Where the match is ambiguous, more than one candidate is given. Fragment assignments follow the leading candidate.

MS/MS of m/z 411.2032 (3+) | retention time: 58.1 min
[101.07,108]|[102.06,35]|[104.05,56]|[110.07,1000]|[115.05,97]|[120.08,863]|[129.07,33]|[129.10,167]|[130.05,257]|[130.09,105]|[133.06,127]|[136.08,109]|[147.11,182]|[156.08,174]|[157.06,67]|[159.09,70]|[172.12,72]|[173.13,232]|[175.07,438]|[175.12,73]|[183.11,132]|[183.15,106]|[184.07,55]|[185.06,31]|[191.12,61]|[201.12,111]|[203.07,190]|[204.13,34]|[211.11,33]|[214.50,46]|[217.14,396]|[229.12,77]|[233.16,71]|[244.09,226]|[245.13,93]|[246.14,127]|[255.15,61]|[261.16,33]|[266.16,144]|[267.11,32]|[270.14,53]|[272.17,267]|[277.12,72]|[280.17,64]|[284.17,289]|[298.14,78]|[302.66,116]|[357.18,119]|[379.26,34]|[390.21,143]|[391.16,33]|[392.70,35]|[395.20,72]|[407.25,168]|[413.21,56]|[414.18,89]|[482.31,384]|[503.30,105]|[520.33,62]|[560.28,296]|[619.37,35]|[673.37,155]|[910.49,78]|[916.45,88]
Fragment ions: {"immonium Q": 101.07, "immonium E": 102.06, "immonium H": 110.07, "immonium F": 120.08, "y1-18": 129.10, "y1-17": 130.09, "y1": 147.11, "int. SL-28": 173.13, "a2": 175.07, "int. SL-18": 183.11, "b2-18": 185.06, "int. SL": 201.12, "b2": 203.07, "int. LD": 229.12, "int. IF-28": 233.16, "int. DQ": 244.09, "int. IF": 261.16, "y2-18": 266.16, "int. EH": 267.11, "int. FE": 277.12, "y2": 284.17, "b3-18": 298.14, "int. LDQ": 357.18, "y6-17(2+)": 392.70, "y3-18": 395.20, "y3": 413.21, "int. FEH": 414.18, "y4": 560.28, "y5": 673.37, "y7": 916.45}
Sequences that fit:
- DSLDQIFEHK (confident)
Formula: C54H82N14O19
Mass error: -0.2 ppm
Bonds covered: 7 of 9
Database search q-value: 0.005
Neutral mass: 1230.588 Da
Residues the ladder does not order: D1-S2, D4-Q5

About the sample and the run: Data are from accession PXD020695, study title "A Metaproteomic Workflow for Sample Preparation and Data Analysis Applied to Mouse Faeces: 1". The sample: organism: mouse gut metagenome; material: faeces. Peptides were produced with trypsin as the protease. Recorded with HCD fragmentation (instrument: Q Exactive HF).